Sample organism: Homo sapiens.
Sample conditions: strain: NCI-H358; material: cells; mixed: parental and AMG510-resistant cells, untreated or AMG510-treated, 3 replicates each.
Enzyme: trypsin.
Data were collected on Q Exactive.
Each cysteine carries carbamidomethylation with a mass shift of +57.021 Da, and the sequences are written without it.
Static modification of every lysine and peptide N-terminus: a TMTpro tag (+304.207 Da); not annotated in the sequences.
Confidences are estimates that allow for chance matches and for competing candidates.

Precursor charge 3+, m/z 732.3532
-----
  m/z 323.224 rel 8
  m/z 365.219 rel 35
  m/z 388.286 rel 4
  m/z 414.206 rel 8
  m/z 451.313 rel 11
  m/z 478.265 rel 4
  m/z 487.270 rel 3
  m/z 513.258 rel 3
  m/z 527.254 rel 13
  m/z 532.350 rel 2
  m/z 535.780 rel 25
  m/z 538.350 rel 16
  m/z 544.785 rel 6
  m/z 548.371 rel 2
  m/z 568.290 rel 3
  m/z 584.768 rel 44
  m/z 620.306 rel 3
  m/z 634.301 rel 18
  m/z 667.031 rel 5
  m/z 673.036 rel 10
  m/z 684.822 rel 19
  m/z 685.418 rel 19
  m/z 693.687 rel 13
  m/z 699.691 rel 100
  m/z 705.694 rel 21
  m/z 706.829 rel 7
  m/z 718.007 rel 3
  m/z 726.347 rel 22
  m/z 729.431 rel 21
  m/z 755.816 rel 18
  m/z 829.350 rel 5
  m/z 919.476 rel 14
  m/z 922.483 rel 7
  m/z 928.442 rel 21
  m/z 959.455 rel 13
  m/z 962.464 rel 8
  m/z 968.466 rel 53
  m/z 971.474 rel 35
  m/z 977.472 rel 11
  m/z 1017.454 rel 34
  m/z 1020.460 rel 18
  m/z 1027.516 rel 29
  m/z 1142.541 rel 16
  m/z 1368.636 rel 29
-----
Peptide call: ARQS[+79.9663]PEDVY[+79.9663]FSK (99%)
Mods: phosphorylation on S4 and phosphorylation on Y9 | Molecular formula: C79[13C]14H147N19[15N]4O33P2 | Calculated mass: 2194.0358 Da | Matched intensity: 62% | Bond coverage: 7 of 11 | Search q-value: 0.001 | From protein: Ephrin type-A receptor 2 (EPHA2, P29317) | Position in protein: 567-578 | Observed mass: 2194.038 Da | Stretches of unproven order: A1-R2, Q3-S4, P5-E6, S11-K12
Fragment matches: 365.22: b4-98^2; 414.21: b4^2; 478.27: b6-98^2; 527.25: b6^2; 532.35: b2; 535.78: b7-98^2; 538.35: y2; 584.77: b7^2; 634.30: b8^2; 684.82: y8^2; 685.42: y3; 699.69: prec-98^3; 706.83: b9-98^2; 726.35: prec-18^3; 729.43: b4-98; 755.82: b9^2; 829.35: b10^2; 928.44: y4; 1027.52: y5; 1142.54: y6; 1368.64: y8